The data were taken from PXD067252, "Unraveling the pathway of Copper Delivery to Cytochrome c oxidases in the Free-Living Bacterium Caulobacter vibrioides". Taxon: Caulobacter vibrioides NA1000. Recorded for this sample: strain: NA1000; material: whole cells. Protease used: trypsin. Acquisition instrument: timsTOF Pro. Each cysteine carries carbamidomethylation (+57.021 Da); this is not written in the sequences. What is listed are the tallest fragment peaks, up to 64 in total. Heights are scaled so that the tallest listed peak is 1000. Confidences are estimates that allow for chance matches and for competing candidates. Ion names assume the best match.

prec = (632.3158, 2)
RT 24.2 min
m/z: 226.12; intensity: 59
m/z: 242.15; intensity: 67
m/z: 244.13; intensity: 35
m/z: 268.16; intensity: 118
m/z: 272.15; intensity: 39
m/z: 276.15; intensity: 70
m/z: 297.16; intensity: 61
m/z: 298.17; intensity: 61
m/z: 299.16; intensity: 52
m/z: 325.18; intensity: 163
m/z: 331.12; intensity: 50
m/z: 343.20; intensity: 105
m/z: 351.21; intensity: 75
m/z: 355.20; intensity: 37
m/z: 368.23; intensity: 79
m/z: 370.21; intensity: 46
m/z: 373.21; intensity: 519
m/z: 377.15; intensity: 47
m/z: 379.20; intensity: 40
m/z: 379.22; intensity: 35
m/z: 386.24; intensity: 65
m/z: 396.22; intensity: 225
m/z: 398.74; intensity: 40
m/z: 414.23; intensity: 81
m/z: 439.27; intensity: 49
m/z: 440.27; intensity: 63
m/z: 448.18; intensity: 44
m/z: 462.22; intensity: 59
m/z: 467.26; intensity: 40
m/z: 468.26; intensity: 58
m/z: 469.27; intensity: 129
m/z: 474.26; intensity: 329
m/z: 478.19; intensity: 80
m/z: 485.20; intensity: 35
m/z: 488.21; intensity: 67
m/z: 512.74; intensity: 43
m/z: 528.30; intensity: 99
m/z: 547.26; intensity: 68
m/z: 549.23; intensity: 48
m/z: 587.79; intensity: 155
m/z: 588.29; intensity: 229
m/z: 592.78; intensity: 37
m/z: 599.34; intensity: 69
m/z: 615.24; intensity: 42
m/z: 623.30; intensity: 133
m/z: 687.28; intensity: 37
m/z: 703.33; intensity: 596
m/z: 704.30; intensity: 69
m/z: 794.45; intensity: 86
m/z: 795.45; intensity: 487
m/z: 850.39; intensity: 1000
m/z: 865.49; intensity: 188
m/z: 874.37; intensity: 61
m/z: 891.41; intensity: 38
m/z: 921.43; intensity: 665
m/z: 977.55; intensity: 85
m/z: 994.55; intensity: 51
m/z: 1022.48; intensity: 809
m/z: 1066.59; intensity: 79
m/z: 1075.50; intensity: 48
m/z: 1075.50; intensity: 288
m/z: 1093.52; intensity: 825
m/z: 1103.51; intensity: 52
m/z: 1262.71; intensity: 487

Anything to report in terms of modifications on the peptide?
No, there is none to report.

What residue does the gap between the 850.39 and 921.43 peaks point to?
A gap of 71.04 fits alanine (A), residue mass 71.04.

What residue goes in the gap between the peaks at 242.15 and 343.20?
They sit 101.05 apart, and that matches threonine (T) (residue mass 101.05).

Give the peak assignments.
y2+ +EK at 276.15, y3+ +P at 373.21, y4+ +T at 474.26, y6+ +ND at 703.33, y7+ +F at 850.39, y8+ +A at 921.43, y9+ +T at 1022.48, y10+ +A at 1093.52, y10++ at 547.26, b3+ +AVA at 242.15, b4+ +T at 343.20, b5+ +A at 414.23, y3-H2O+ at 355.20, y10-H2O+ at 1075.50, y11-H2O++ at 587.79, y11-NH3++ at 588.29, b4-H2O+ at 325.18, b5-H2O+ at 396.22, a5+ at 386.24, internal-ATA-H2O at 226.12, internal-ATA at 244.13, internal-FND at 377.15, internal-AFND at 448.18, internal-FNDT at 478.19

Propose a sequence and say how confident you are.
1. AVATAFNDTPEK | 0.99

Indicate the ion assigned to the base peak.
m/z 850.39 is labelled y7+, which refers to the last 7 residues (FNDTPEK), charge 1+.

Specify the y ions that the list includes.
y2, y3, y4, y6, y7, y8, y9 and y10.

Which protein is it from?
3-oxoacyl-[acyl-carrier-protein] synthase 2 (CCNA_01750, A0A0H3CA77), residues 221 to 232.